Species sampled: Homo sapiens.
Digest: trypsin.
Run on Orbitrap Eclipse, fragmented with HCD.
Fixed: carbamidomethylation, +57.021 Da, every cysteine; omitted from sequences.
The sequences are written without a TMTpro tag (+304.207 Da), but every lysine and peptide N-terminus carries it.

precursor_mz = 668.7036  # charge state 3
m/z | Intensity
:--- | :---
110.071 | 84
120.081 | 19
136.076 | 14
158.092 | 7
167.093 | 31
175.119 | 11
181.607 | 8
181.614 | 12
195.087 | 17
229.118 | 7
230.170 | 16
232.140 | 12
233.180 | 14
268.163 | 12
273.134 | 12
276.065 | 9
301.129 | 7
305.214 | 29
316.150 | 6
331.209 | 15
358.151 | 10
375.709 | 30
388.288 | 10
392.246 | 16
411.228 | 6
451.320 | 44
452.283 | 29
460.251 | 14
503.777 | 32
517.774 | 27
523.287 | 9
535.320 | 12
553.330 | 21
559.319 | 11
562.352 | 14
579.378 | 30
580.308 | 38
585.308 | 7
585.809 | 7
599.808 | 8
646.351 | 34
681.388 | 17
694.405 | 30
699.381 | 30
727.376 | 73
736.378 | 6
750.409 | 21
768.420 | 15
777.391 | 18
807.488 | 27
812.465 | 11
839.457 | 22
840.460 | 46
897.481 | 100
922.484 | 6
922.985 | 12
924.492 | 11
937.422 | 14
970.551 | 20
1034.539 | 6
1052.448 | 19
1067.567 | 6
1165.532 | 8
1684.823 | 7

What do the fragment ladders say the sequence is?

The neutral mass calculated from the precursor m/z 668.7036 and charge 3+ is 2003.089 Da.

The y ladder begins at 19.018 (water plus a proton) and is read from the C-terminus:
y1 451.320: +432.302 = K(+304.21)
y2 579.378: +128.058 = Q
y3 694.405: +115.027 = D
y4 807.488: +113.083 = L/I
y5 970.551: +163.063 = Y
Last y ion to whole peptide (MH+): 1033.55 = unidentified residues

b series from the N-terminal end, starting value H+ (1.007):
b1 392.246: +391.239 = S with the terminal +304.21
b2 523.287: +131.041 = M
b3 580.308: +57.021 = G
b4 727.376: +147.068 = F
b5 840.460: +113.084 = L/I
b6 897.481: +57.021 = G
b7 1034.539: +137.058 = H

Result: SMGFIGHYLDQK, 2003.080 Da (calculated). These steps cannot tell L from I.

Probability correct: 0.99
Annotation: {"y_1": 451.320, "y_2": 579.378, "y_3": 694.405, "y_4": 807.488, "y_5": 970.551, "b_1": 392.246, "b_2": 523.287, "b_3": 580.308, "b_4": 727.376, "b_5": 840.460, "b_6": 897.481, "b_7": 1034.539, "b_7^2+": 517.774, "b_11^2+": 777.391, "y_2-17": 562.352, "a_4": 699.381, "a_5": 812.465, "int. GH-28": 167.093, "int. GH": 195.087, "int. LD": 229.118, "int. HY-28": 273.134, "int. HY": 301.129, "int. GHY": 358.151, "immonium H": 110.071, "immonium F": 120.081, "immonium Y": 136.076, "whole tag": 305.214}